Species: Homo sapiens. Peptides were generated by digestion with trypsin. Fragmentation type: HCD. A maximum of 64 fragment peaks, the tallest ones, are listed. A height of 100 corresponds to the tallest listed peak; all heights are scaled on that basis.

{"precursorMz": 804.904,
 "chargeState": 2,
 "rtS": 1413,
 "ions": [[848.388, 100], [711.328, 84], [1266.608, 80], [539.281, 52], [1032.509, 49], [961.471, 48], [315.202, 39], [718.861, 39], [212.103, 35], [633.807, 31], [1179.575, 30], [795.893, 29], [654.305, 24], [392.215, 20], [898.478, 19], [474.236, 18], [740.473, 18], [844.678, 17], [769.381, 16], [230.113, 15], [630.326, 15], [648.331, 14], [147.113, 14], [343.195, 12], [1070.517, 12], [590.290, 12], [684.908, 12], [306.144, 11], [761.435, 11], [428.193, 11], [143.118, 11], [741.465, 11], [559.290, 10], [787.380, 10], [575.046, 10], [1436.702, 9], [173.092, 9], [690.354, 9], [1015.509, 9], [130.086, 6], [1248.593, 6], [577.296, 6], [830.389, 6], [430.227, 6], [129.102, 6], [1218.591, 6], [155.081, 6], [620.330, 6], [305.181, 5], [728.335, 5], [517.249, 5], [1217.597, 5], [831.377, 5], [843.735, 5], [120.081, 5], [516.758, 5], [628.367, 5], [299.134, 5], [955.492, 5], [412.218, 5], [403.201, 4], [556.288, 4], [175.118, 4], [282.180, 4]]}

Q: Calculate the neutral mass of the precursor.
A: 1607.793 Da; that is (m/z − 1.00728) times 2.

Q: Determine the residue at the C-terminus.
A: Lysine (K).

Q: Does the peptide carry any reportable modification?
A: Yes. Reportable: deamidation on N11.

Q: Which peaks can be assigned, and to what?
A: 147.113 (y1), 305.181 (y3), 392.215 (y4), 539.281 (y5), 654.305 (y6), 711.328 (y7), 848.388 (y8), 961.471 (y9), 1032.509 (y10), 516.758 (y10++), 1179.575 (y11), 590.290 (y11++), 1266.608 (y12), 633.807 (y12++), 690.354 (y13++), 1436.702 (y14), 718.861 (y14++), 769.381 (y15++), 173.092 (b2), 230.113 (b3), 343.195 (b4), 430.227 (b5), 577.296 (b6), 648.331 (b7), 898.478 (b9), 955.492 (b10), 1070.517 (b11), 1217.597 (b12), 129.102 (y1-H2O), 130.086 (y1-NH3), 1248.593 (y12-H2O), 155.081 (b2-H2O), 212.103 (b3-H2O), 412.218 (b5-H2O), 559.290 (b6-H2O), 630.326 (b7-H2O), 315.202 (a4), 795.893 (prec-H2O++), 306.144 (int(SFA)), 120.081 (immonium F), 1218.591 (b12 isotope)

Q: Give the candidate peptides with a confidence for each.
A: ATGISFAIHGN[Deamidated]FSGTK
Estimated confidence: very high

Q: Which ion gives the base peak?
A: For m/z 848.388, the assignment is y8: the last 8 residues (HGNFSGTK), charge 1+.

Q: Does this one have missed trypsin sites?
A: No missed sites.

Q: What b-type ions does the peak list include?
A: b2, b3, b4, b5, b6, b7, b9, b10, b11 and b12.

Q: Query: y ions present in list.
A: y1, y3, y4, y5, y6, y7, y8, y9, y10, y11, y12, y13, y14 and y15.